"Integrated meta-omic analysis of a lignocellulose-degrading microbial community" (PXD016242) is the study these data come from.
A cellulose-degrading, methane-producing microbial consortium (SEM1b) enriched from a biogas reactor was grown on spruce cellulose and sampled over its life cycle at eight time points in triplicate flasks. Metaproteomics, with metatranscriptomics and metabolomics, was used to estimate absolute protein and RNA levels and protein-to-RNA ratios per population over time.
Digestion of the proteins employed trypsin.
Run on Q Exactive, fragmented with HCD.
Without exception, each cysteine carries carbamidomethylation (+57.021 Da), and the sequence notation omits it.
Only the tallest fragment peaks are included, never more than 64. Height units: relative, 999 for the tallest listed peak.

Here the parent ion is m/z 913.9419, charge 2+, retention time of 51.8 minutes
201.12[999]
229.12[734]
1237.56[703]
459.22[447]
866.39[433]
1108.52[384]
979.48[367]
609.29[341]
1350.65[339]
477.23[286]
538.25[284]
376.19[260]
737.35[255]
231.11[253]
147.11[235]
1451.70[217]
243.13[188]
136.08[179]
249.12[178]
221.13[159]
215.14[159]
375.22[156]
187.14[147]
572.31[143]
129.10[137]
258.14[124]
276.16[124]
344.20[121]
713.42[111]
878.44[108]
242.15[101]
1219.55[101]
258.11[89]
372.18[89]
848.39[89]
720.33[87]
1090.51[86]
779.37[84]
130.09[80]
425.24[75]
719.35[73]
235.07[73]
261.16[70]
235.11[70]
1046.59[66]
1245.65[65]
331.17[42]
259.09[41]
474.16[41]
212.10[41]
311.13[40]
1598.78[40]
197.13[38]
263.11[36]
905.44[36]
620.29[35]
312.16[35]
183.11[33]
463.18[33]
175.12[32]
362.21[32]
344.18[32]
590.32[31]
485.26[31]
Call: DIFTLEELEQAM(diox)VEK (90%)
Molecular formula: C79H127N17O30S
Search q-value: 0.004
Protein match: Ketoisovalerate oxidoreductase subunit VorA (VOR) (2-oxoisovalerate oxidoreductase alpha chain) (2-oxoisovalerateferredoxin reductase subunit alpha) (COPRO5265_0787, B5Y8N7)
Position in protein: 141-155
Ions assigned: [(147.11, "y1+"), (276.16, "y2+"), (375.22, "y3+"), (538.25, "y4+"), (609.29, "y5+"), (737.35, "y6+"), (866.39, "y7+"), (979.48, "y8+"), (1108.52, "y9+"), (1237.56, "y10+"), (1350.65, "y11+"), (1451.70, "y12+"), (1598.78, "y13+"), (229.12, "b2+"), (376.19, "b3+"), (477.23, "b4+"), (590.32, "b5+"), (719.35, "b6+"), (129.10, "y1-H2O+"), (130.09, "y1-NH3+"), (258.14, "y2-H2O+"), (720.33, "y6-NH3+"), (1219.55, "y10-H2O+"), (459.22, "b4-H2O+"), (572.31, "b5-H2O+"), (201.12, "a2+"), (187.14, "int. TL-CO"), (197.13, "int. TL-H2O"), (215.14, "int. TL"), (221.13, "int. FT-CO"), (231.11, "int. FT-H2O"), (235.07, "int. AM(diox)"), (235.11, "int. M(diox)V-CO"), (243.13, "int. LE"), (249.12, "int. FT"), (258.11, "int. EQ"), (259.09, "int. EE"), (261.16, "int. IF"), (263.11, "int. M(diox)V"), (344.18, "int. TLE"), (344.20, "int. IFT-H2O"), (362.21, "int. IFT"), (372.18, "int. LEE"), (463.18, "int. AM(diox)VE"), (485.26, "int. LEEL")]